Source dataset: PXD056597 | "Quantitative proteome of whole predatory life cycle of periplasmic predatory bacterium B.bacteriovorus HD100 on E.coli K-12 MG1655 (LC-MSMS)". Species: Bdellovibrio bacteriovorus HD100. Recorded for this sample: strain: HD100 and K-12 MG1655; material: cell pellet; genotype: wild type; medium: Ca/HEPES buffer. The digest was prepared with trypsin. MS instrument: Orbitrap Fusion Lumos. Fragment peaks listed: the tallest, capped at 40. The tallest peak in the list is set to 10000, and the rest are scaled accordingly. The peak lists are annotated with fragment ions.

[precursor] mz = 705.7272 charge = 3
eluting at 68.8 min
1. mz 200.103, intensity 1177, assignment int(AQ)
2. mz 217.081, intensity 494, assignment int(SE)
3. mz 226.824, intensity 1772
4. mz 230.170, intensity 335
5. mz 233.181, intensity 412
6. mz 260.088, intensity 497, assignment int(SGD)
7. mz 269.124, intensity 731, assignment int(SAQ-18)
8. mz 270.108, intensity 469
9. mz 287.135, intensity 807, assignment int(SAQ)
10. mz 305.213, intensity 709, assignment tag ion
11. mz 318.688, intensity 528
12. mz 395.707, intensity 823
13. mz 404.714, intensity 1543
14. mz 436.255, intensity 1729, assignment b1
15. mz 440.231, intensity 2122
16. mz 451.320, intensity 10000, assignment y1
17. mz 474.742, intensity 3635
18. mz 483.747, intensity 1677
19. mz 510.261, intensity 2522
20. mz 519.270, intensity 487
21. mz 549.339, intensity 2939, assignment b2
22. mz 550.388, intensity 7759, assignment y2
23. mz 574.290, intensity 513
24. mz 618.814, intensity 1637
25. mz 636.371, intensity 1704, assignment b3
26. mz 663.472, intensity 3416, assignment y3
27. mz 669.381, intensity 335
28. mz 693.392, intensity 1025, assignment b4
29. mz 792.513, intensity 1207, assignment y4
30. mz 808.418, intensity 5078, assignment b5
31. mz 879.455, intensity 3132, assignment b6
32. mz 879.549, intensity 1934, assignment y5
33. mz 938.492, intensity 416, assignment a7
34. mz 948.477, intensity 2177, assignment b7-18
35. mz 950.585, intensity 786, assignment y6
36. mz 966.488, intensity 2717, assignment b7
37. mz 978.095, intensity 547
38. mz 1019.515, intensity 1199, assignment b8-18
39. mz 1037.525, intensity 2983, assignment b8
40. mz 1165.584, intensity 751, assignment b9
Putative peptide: [+304.2071]-MLSGDASAQASELVK[+304.2071]
Reliability: 99%
Formula: C78[13C]14H157N19[15N]4O30S
Error: +2.8 ppm
Backbone bonds with an ion: 14 of 14
Source protein: Electron transfer flavoprotein subunit beta (etfB, Q6MRQ2)
Protein positions: 234-248
Taxon: Bdellovibrio bacteriovorus
Observed mass: 2114.160 Da